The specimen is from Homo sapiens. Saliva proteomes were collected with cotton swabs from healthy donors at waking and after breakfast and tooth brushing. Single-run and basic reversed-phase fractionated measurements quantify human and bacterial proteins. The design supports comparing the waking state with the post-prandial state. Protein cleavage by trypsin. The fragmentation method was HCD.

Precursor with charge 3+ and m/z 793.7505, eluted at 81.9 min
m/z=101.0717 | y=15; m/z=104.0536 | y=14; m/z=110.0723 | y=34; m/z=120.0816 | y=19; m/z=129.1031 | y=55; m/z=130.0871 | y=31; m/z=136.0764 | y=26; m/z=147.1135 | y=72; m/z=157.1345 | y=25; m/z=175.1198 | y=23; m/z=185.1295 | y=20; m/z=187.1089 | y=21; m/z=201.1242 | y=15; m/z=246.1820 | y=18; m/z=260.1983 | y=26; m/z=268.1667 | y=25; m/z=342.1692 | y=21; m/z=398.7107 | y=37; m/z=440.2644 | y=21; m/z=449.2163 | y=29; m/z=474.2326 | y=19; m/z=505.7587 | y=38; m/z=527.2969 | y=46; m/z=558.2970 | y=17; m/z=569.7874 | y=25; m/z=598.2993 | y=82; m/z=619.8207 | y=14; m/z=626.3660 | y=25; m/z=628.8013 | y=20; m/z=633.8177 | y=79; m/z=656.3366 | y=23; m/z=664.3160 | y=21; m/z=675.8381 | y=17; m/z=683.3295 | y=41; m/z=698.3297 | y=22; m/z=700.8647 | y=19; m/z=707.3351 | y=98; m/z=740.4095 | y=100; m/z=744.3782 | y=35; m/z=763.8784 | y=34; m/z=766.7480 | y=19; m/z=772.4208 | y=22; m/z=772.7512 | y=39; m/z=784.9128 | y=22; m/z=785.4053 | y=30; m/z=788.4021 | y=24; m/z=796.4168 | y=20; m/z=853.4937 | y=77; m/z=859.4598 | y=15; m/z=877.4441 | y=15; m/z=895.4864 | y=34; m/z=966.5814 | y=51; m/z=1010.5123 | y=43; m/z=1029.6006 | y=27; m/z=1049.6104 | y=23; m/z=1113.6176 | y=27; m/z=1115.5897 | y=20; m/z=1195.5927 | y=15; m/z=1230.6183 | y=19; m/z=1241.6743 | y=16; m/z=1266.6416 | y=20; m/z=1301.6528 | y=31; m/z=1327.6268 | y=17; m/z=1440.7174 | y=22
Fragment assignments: y1 (147.1135), y2 (246.1820), y4 (440.2644), y5 (527.2969), y6 (626.3660), y7 (740.4095), y8 (853.4937), y9 (966.5814), y10 (1113.6176), y12 (1241.6743), b3 (449.2163), b5 (683.3295), b5²⁺ (342.1692), b6 (796.4168), b6²⁺ (398.7107), b7 (895.4864), b8 (1010.5123), b8²⁺ (505.7587), b9²⁺ (569.7874), b10 (1195.5927), b10²⁺ (598.2993), b11 (1266.6416), b11²⁺ (633.8177), b12²⁺ (707.3351), b13²⁺ (763.8784), b15²⁺ (877.4441), y1-H2O (129.1031), y1-NH3 (130.0871), y10-CH4SO (1049.6104), b12-H2O²⁺ (698.3297), p-CH4SO³⁺ (772.4208), internal-VS (187.1089), imm. Q (101.0717), imm. M (104.0536), imm. H (110.0723), imm. Y (136.0764), p-CH4SO³⁺ M+1 (772.7512)
Match: EYRPHLVDQGAM[+15.9949]LLNVSGHVK, near certain, 99%
Formula: C104H167N31O31S; Calculated monoisotopic mass: 2378.2165 Da; Mass error: +5.5 ppm; Cleavages seen: 16 of 20; From protein: Protein-glutamine gamma-glutamyltransferase K (TGM1, P22735); Protein positions: 654-674; Protein's organism: Homo sapiens; Observed mass: 2378.230 Da; Order not shown by the fragments: E1-R3, P4-H5, G18-H19